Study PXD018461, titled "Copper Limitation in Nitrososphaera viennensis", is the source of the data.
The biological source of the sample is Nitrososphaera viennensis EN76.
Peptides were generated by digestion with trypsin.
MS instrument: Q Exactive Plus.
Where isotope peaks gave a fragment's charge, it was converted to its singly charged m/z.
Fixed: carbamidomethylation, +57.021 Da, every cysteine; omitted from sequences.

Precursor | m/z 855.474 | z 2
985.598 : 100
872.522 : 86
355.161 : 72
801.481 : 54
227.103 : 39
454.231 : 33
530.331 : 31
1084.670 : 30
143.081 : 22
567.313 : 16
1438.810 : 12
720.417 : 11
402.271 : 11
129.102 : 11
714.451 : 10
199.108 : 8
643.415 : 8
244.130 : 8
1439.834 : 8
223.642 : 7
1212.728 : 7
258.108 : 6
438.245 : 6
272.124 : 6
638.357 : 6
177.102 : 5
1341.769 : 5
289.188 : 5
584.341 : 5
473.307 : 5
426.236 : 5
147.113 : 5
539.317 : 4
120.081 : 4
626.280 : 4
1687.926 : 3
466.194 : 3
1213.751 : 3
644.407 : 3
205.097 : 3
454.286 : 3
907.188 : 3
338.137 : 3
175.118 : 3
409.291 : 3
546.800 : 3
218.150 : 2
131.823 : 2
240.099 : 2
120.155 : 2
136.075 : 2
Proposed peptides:
1) AAEPEQVLASAIGALAAK, 99%
Modified residues: none
Monoisotopic mass: 1708.9359 Da
Cleavages seen: 16 of 17
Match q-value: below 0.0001
Protein: Coenzyme A biosynthesis bifunctional protein CoaBC (coaBC, A0A060HIT2)
Organism: Nitrososphaera viennensis
Measured neutral mass: 1708.933 Da
Residues the ladder does not order: none
Annotation:
985.598 : 100 y11
872.522 : 86 y10
355.161 : 72 internal PEQ
801.481 : 54 y9
227.103 : 39 internal EP
454.231 : 33 internal PEQV
530.331 : 31 y6
1084.670 : 30 y12
143.081 : 22 b2
567.313 : 16 internal PEQVL
1438.810 : 12 y15
720.417 : 11 none
402.271 : 11 y4
129.102 : 11 y1-H2O
714.451 : 10 y8
199.108 : 8 internal EP-CO
643.415 : 8 y7
244.130 : 8 a3
1439.834 : 8 none
223.642 : 7 none
1212.728 : 7 y13
258.108 : 6 internal EQ
438.245 : 6 none
272.124 : 6 b3
638.357 : 6 none
177.102 : 5 none
1341.769 : 5 y14
289.188 : 5 y3
584.341 : 5 none
473.307 : 5 y5
426.236 : 5 none
147.113 : 5 y1
539.317 : 4 none
120.081 : 4 none
626.280 : 4 b6
1687.926 : 3 none
466.194 : 3 none
1213.751 : 3 none
644.407 : 3 none
205.097 : 3 none
454.286 : 3 none
907.188 : 3 none
338.137 : 3 none
175.118 : 3 none
409.291 : 3 none
546.800 : 3 none
218.150 : 2 y2
131.823 : 2 none
240.099 : 2 internal EQ-H2O
120.155 : 2 none
136.075 : 2 none